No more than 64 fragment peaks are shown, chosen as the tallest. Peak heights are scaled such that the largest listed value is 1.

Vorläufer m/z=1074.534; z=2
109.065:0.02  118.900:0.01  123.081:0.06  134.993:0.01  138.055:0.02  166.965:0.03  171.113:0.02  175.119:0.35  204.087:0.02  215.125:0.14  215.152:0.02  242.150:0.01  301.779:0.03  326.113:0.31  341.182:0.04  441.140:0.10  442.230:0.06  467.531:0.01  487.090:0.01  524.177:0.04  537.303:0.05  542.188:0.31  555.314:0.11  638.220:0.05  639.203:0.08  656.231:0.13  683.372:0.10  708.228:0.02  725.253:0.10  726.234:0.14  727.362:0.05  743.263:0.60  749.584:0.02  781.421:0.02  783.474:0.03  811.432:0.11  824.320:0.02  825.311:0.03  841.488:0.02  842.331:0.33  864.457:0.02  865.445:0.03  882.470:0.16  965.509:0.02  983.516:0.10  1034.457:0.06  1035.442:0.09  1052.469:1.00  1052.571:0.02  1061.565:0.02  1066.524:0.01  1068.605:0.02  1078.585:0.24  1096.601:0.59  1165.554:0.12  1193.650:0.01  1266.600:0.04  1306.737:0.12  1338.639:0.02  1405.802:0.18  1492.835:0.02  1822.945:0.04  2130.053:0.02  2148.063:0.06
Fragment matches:
a2	171.113
y1	175.119
internal LQ	242.150
y2	326.113
internal PDK	341.182
y3	441.140
b4	442.230
y4-H2O	524.177
b5-H2O	537.303
y4	542.188
b5	555.314
y5-H2O	638.220
y5-NH3	639.203
y5	656.231
b6	683.372
y6-H2O	725.253
y6-NH3	726.234
y6	743.263
b7	811.432
y7-H2O	824.320
y7-NH3	825.311
y7	842.331
b8-H2O	864.457
b8-NH3	865.445
b8	882.470
b9-H2O	965.509
b9	983.516
y9-H2O	1034.457
y9-NH3	1035.442
y9	1052.469
a10	1068.605
b10-H2O	1078.585
b10	1096.601
y10	1165.554
b11	1193.650
y11	1266.600
b12	1306.737
b13	1405.802
b14	1492.835
b17	1822.945
prec	2148.063
Candidate peptides:
- TPDKLQQATLPIVSNTDC[Trioxidation]R [0.90]
Modifications: trioxidation on C18
Chemical formula: C88H150N26O34S
Calculated mass: 2147.0528 Da
Matched intensity: 91%
Neutral mass: 2147.053 Da
Order taken from the database: T1-K4

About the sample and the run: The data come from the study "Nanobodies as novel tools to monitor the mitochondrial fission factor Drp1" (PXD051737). The biological source of the sample is Homo sapiens. The sample: strain: HEK293; material: cell lysate pull-down (bound fraction); extract: nanotrap immunoprecipitation. Digested with trypsin. What were the spectra measured on? Q Exactive HF. Where isotope peaks gave a fragment's charge, it was converted to its singly charged m/z.